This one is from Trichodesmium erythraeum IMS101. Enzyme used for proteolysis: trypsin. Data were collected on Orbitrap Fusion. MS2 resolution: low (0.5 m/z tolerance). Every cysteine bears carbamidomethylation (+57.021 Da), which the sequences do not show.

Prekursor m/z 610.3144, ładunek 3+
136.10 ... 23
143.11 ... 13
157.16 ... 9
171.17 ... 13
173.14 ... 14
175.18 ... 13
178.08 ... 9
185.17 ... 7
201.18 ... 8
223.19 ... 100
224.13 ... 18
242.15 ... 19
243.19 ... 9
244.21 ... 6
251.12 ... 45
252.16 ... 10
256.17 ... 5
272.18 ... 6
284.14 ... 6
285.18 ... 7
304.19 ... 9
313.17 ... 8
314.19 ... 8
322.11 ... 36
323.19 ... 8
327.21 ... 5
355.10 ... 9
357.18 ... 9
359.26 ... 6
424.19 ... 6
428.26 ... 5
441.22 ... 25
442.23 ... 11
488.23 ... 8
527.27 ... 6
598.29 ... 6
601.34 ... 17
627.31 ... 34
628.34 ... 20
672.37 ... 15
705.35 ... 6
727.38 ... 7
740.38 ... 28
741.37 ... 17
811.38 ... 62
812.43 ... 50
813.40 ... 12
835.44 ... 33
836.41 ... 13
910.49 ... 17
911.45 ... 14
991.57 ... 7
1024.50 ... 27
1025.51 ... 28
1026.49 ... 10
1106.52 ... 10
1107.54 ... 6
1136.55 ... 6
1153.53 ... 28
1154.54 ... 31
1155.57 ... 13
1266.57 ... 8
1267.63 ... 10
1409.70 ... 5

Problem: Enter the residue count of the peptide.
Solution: Its length is 16 residues.

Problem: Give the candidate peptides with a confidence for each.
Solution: SYAVAALENVALWHER - very strong, 99%

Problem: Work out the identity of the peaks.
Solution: {"175.18": "y(1)+", "304.19": "y(2)+", "441.22": "y(3)+", "627.31": "y(4)+", "740.38": "y(5)+", "811.38": "y(6)+", "910.49": "y(7)+", "1024.50": "y(8)+", "1153.53": "y(9)+", "1266.57": "y(10)+", "705.35": "y(12)++", "527.27": "y(14)+++", "251.12": "b(2)+", "322.11": "b(3)+", "157.16": "y(1)-H2O+", "424.19": "y(3)-NH3+", "1136.55": "y(9)-NH3+", "223.19": "a(2)+", "136.10": "immonium Y", "741.37": "y(5)+ isotope"}

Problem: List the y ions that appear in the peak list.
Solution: y1, y2, y3, y4, y5, y6, y7, y8, y9, y10, y12 and y14.